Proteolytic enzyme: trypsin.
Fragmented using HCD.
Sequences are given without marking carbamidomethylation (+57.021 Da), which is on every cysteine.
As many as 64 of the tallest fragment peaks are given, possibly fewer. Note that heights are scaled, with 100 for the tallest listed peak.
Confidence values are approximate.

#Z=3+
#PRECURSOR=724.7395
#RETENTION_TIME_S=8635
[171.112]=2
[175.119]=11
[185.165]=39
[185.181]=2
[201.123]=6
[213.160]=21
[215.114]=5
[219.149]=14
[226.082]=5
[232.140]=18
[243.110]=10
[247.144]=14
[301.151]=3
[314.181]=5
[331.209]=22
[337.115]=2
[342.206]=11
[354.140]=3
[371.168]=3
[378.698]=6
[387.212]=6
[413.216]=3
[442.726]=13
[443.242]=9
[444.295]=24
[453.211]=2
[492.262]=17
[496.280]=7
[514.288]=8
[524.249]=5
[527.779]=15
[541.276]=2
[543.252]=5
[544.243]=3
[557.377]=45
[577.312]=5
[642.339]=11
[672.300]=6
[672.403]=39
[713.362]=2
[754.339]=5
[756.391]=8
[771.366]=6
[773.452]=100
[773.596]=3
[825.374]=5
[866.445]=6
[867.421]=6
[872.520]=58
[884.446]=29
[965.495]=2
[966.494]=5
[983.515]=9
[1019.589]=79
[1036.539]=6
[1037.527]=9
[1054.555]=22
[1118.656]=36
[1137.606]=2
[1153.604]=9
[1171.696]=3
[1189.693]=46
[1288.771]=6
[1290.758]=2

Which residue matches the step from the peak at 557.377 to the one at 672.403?
For a gap of 115.026, the match is aspartate (D), with residue mass 115.027.

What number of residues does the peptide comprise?
The peptide has 20 residues.

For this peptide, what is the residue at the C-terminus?
It is arginine (R).

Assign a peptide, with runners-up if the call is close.
VIETAQNQVAVFVTDLLVGR, probability 99%

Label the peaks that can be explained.
773.452,y7
1019.589,y9
872.520,y8
1189.693,y11
557.377,y5
185.165,a2
672.403,y6
1118.656,y10
884.446,b8
444.295,y4
1054.555,b10
331.209,y3
213.160,b2
232.140,y2
219.149,int(VF-CO)
247.144,int(VF)
642.339,b6
342.206,b3
175.119,y1
243.110,int(QN)
1037.527,b10-NH3
983.515,b9
756.391,b7
514.288,b5
496.280,b5-H2O
1036.539,b10-H2O
1288.771,y12
866.445,b8-H2O
201.123,int(VT)
867.421,b8-NH3
966.494,b9-NH3
314.181,y3-NH3
215.114,y2-NH3
301.151,int(TAQ)
371.168,int(QNQ)
413.216,int(NQVA)
171.112,int(VA)

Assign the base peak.
The peak at m/z 773.452 is the ion y7, which here means the last 7 residues (TDLLVGR), charge 1+.

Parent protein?
Putative formyltransferase (Bd1681, Q6MMF2, Bdellovibrio bacteriovorus), residues 165 to 184.

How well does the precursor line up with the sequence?
Calculation gives m/z 724.7389, hence an error of +0.8 ppm.